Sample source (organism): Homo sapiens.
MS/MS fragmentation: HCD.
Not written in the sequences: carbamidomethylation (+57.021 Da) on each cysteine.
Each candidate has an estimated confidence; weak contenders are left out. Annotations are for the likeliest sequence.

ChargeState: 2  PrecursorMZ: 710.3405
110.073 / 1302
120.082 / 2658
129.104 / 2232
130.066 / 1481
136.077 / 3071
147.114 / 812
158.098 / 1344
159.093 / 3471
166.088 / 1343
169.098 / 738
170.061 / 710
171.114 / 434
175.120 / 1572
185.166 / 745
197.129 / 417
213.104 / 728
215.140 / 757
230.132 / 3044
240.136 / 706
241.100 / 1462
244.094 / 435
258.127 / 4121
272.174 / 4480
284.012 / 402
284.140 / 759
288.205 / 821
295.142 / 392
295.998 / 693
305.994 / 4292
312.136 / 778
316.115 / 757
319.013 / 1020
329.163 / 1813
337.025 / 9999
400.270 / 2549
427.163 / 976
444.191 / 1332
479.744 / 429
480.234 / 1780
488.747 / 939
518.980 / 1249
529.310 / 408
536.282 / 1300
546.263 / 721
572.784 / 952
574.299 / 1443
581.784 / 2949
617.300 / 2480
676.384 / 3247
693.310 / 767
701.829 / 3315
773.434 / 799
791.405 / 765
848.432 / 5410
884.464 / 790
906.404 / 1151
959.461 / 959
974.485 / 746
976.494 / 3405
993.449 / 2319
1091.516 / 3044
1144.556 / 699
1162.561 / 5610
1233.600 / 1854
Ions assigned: 120.08 Imm-F, 159.09 Imm-W, 175.12 y1, 230.13 a2, 244.09 int(DQ), 258.13 b2, 272.17 y2, 329.16 b3, 400.27 y3, 444.19 b4, 479.74 y8-H2O++, 480.23 y8-NH3++, 488.75 y8++, 529.31 y4, 546.26 y9++, 572.78 y10-H2O++, 581.78 y10++, 617.30 y11++, 676.38 y5, 701.83 prec-NH3++, 791.41 y6, 848.43 y7, 959.46 y8-NH3, 976.49 y8, 1091.52 y9, 1144.56 y10-H2O, 1162.56 y10, 1233.60 y11
Peptide call: WAADQGDFEKPR
Certainty: 99%
Modifications: none; Elemental formula: C63H90N18O20; Theoretical neutral mass: 1418.6579 Da; Precursor error: +6.0 ppm; Explained intensity: 56%; Bond coverage: 11 of 11; Source protein: Epidermal growth factor receptor kinase substrate 8 (EPS8, Q12929); Protein's organism: Homo sapiens; Neutral mass: 1418.666 Da; Residues whose order the peaks leave open: none